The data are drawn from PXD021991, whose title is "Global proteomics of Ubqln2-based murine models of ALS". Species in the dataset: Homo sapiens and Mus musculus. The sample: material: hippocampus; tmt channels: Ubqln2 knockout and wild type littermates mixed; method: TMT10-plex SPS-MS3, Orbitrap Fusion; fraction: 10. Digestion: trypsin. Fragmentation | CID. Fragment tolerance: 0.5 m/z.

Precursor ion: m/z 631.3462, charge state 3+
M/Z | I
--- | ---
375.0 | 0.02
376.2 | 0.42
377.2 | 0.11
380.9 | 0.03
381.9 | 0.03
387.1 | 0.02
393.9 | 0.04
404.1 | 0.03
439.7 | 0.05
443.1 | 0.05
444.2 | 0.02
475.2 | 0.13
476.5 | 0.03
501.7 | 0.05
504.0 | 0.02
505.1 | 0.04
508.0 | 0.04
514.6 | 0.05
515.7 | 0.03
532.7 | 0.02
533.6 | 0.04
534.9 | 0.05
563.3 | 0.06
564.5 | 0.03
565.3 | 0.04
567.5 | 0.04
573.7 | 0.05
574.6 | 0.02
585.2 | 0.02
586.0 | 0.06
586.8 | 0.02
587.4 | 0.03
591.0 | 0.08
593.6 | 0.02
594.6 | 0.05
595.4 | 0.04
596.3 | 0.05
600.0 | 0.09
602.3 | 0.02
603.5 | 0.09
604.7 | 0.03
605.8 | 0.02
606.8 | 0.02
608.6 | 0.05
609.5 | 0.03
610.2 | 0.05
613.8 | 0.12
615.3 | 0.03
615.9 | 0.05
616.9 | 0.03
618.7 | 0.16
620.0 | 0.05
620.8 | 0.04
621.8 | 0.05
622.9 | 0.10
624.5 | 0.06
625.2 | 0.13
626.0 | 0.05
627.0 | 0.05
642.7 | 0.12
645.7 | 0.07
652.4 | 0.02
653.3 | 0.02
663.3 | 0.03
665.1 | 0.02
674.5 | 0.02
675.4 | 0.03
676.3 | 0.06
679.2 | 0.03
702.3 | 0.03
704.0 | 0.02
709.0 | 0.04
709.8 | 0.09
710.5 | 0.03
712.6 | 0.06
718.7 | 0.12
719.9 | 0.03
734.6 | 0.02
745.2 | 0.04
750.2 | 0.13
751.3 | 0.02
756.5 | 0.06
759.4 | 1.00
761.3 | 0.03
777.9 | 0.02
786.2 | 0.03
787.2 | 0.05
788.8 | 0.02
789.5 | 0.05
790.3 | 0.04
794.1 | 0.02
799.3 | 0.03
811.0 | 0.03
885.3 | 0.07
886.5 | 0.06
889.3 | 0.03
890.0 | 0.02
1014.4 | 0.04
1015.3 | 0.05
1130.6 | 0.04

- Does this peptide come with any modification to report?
  Yes, the peptide has a TMT 6/10/11-plex tag on the N-terminus, carbamidomethylation on C9 and a TMT 6/10/11-plex tag on K12.

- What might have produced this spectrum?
  1) [+229.1629]-VQESLVEDC[+57.0215]QVK[+229.1629] [99%]

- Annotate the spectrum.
  376.2 y1 | 377.2 y1 13C | 475.2 y2 | 603.5 y3 | 604.7 y3 13C | 625.2 precursor-H2O^3 | 718.7 y10^2 | 750.2 b11-H2O^2 or b11-NH3^2 | 759.4 b11^2 | 885.3 b6 | 1014.4 b7